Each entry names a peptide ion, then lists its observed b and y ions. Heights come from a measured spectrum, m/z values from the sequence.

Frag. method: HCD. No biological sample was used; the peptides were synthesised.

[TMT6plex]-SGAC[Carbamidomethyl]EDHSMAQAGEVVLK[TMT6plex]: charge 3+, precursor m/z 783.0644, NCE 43
317.202 -> 6 [b(1)]; 374.224 -> 7 [b(2)]; 376.276 -> 45 [y(1)]; 445.261 -> 19 [b(3)]; 489.360 -> 38 [y(2)]; 493.714 -> 55 [b(7)++]; 537.230 -> 49 [b(8)++]; 588.428 -> 22 [y(3)]; 602.750 -> 9 [b(9)++]; 605.291 -> 15 [b(4)];
638.268 -> 11 [b(10)++]; 687.497 -> 11 [y(4)]; 702.298 -> 3 [b(11)++]; 734.334 -> 19 [b(5)]; 737.816 -> 1 [b(12)++]; 816.539 -> 2 [y(5)]; 849.361 -> 100 [b(6)]; 873.561 -> 9 [y(6)]; 944.598 -> 5 [y(7)]; 986.420 -> 4 [b(7)];
1072.656 -> 1 [y(8)]; 1073.452 -> 3 [b(8)]; 1143.693 -> 1 [y(9)]

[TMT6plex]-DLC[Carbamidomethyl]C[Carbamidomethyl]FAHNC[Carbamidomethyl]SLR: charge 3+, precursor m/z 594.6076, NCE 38
175.119 -> 70 [y(1)]; 288.203 -> 8 [y(2)]; 345.197 -> 24 [b(1)]; 375.235 -> 11 [y(3)]; 393.687 -> 51 [y(6)++]; 429.206 -> 9 [y(7)++]; 458.281 -> 39 [b(2)]; 502.740 -> 5 [y(8)++]; 535.266 -> 33 [y(4)]; 567.257 -> 10 [b(7)++];
618.312 -> 61 [b(3)]; 624.279 -> 8 [b(8)++]; 649.309 -> 100 [y(5)]; 778.343 -> 63 [b(4)]; 786.368 -> 76 [y(6)]; 857.405 -> 37 [y(7)]; 925.411 -> 33 [b(5)]; 996.448 -> 31 [b(6)]; 1004.473 -> 14 [y(8)]; 1164.504 -> 5 [y(9)]

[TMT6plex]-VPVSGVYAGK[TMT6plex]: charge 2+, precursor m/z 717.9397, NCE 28
329.239 -> 89 [b(1)]; 376.276 -> 9 [y(1)]; 426.291 -> 3 [b(2)]; 433.297 -> 22 [y(2)]; 504.334 -> 19 [y(3)]; 525.360 -> 5 [b(3)]; 553.824 -> 6 [y(9)++]; 612.392 -> 3 [b(4)]; 667.398 -> 29 [y(4)]; 669.413 -> 6 [b(5)];
766.466 -> 4 [y(5)]; 768.482 -> 6 [b(6)]; 823.488 -> 12 [y(6)]; 910.520 -> 25 [y(7)]; 931.545 -> 4 [b(7)]; 1002.582 -> 3 [b(8)]; 1009.588 -> 5 [y(8)]; 1059.604 -> 2 [b(9)]; 1106.641 -> 100 [y(9)]

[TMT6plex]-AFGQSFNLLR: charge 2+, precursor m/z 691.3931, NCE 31
175.119 -> 100 [y(1)]; 301.207 -> 84 [b(1)]; 448.276 -> 28 [b(2)]; 505.297 -> 16 [b(3)]; 633.356 -> 40 [b(4)]; 662.398 -> 6 [y(5)]; 720.388 -> 35 [b(5)]; 749.430 -> 16 [y(6)]; 867.456 -> 19 [b(6)]; 934.510 -> 48 [y(8)];
981.499 -> 69 [b(7)]; 1081.579 -> 91 [y(9)]; 1094.583 -> 61 [b(8)]; 1207.667 -> 65 [b(9)]

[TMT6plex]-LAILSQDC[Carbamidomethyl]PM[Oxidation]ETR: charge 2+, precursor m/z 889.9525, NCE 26
175.119 -> 16 [y(1)]; 276.167 -> 44 [y(2)]; 343.254 -> 56 [b(1)]; 405.209 -> 4 [y(3)]; 414.291 -> 59 [b(2)]; 527.375 -> 72 [b(3)]; 640.460 -> 52 [b(4)]; 649.297 -> 10 [y(5)]; 727.492 -> 16 [b(5)]; 809.328 -> 78 [y(6)];
855.550 -> 10 [b(6)]; 924.355 -> 7 [y(7)]; 970.577 -> 100 [b(7)]; 1052.414 -> 6 [y(8)]; 1130.608 -> 22 [b(8)]; 1139.446 -> 21 [y(9)]; 1252.530 -> 19 [y(10)]; 1365.614 -> 10 [y(11)]; 1374.696 -> 4 [b(10)]; 1436.651 -> 14 [y(12)];
1503.739 -> 6 [b(11)]; 1604.786 -> 2 [b(12)]

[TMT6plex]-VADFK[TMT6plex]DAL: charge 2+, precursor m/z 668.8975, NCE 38
329.239 -> 48 [b(1)]; 400.276 -> 18 [b(2)]; 510.318 -> 10 [b(5)++]; 515.303 -> 77 [b(3)]; 567.832 -> 100 [b(6)++]; 603.350 -> 15 [b(7)++]; 662.371 -> 10 [b(4)]; 675.424 -> 10 [y(4)]; 822.492 -> 31 [y(5)]; 937.519 -> 8 [y(6)];
1008.556 -> 22 [y(7)]

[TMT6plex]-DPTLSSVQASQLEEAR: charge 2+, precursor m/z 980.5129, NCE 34
175.119 -> 11 [y(1)]; 246.156 -> 18 [y(2)]; 345.197 -> 100 [b(1)]; 375.199 -> 9 [y(3)]; 442.250 -> 2 [b(2)]; 504.241 -> 3 [y(4)]; 543.298 -> 9 [b(3)]; 617.325 -> 3 [y(5)]; 656.382 -> 13 [b(4)]; 743.414 -> 8 [b(5)];
745.384 -> 2 [y(6)]; 808.418 -> 4 [y(15)++]; 830.446 -> 7 [b(6)]; 832.416 -> 6 [y(7)]; 903.453 -> 7 [y(8)]; 929.514 -> 8 [b(7)]; 1031.512 -> 9 [y(9)]; 1057.573 -> 6 [b(8)]; 1128.610 -> 4 [b(9)]; 1130.580 -> 4 [y(10)];
1215.642 -> 1 [b(10)]; 1217.612 -> 6 [y(11)]; 1304.644 -> 9 [y(12)]; 1343.700 -> 2 [b(11)]; 1417.728 -> 2 [y(13)]; 1518.776 -> 1 [y(14)]; 1615.829 -> 15 [y(15)]

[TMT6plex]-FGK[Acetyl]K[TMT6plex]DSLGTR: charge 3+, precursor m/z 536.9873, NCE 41
175.119 -> 68 [y(1)]; 276.167 -> 5 [y(2)]; 302.686 -> 2 [b(3)++]; 333.188 -> 11 [y(3)]; 377.239 -> 16 [b(1)]; 434.260 -> 7 [b(2)]; 446.272 -> 8 [y(4)]; 481.315 -> 18 [b(4)++]; 533.304 -> 100 [y(5)]; 538.829 -> 79 [b(5)++];
582.345 -> 35 [b(6)++]; 588.351 -> 4 [y(8)++]; 604.366 -> 10 [b(3)]; 616.862 -> 20 [y(9)++]; 638.887 -> 10 [b(7)++]; 648.331 -> 9 [y(6)]; 667.398 -> 17 [b(8)++]; 717.922 -> 15 [b(9)++]; 1005.589 -> 2 [y(7)]; 1175.695 -> 1 [y(8)];
1232.716 -> 2 [y(9)]

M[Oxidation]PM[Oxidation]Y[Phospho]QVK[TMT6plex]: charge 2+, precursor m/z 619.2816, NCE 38
245.095 -> 18 [b(2)]; 376.276 -> 100 [y(1)]; 392.131 -> 3 [b(3)]; 475.344 -> 56 [y(2)]; 497.238 -> 3 [y(5)++]; 545.764 -> 39 [y(6)++]; 603.403 -> 32 [y(3)]; 846.432 -> 33 [y(4)]; 993.468 -> 3 [y(5)]

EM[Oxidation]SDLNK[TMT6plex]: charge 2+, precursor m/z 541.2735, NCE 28
277.085 -> 21 [b(2)]; 364.117 -> 4 [b(3)]; 376.276 -> 50 [y(1)]; 403.234 -> 4 [y(5)++]; 476.752 -> 4 [y(6)++]; 479.144 -> 5 [b(4)]; 490.319 -> 100 [y(2)]; 592.228 -> 4 [b(5)]; 603.403 -> 31 [y(3)]; 718.430 -> 16 [y(4)];
805.462 -> 47 [y(5)]